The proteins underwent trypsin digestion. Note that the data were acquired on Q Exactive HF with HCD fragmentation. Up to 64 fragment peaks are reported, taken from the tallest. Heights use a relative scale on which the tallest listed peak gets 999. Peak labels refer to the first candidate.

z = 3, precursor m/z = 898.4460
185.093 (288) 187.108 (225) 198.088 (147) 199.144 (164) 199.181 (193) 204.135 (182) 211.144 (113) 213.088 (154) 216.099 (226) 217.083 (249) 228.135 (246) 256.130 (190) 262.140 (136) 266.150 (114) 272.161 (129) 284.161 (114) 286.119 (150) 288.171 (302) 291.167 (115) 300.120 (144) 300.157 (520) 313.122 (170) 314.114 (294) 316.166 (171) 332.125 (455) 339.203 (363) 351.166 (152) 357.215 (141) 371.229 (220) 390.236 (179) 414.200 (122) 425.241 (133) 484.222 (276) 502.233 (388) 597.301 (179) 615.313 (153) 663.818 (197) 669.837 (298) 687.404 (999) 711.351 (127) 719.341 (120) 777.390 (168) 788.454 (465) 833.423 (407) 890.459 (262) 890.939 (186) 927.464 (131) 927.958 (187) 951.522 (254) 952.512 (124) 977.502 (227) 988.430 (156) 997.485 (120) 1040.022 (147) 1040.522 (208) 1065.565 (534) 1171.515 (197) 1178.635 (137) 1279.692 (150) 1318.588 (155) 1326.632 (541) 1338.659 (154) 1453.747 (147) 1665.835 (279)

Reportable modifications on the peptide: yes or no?
Yes. To report: oxidation on W4.

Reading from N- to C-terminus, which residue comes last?
It is lysine (K).

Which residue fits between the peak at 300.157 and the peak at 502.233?
The distance between the peaks is 202.076, which fits the residue mass of tryptophan (W) with oxidation, 202.074.

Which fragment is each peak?
185.093	int. PS
187.108	y3-NH3²⁺
213.088	int. PD
228.135	int. IN
262.140	y2
272.161	a3
288.171	int. W(ox)I-CO
300.120	int. PDS
300.157	b3
314.114	int. EW(ox)-H2O
316.166	int. W(ox)I
332.125	int. EW(ox)
357.215	int. LKD
390.236	y3
414.200	int. GEIN
484.222	b4-H2O
502.233	b4
597.301	b5-H2O
615.313	b5
687.404	y6
788.454	y7
833.423	y15²⁺
890.459	y16²⁺
951.522	y8
1040.022	y19²⁺
1040.522	y19²⁺ M+1
1065.565	y9
1178.635	y10
1279.692	y11
1453.747	y13
1665.835	y15

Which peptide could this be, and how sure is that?
  GLEW(ox)IGEINPDSSTINYTPSLKDK (confidence 90%)

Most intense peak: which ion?
That's y6 at m/z 687.404, in other words the last 6 residues (PSLKDK), charge 1+.

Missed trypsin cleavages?
n = 1; after K22.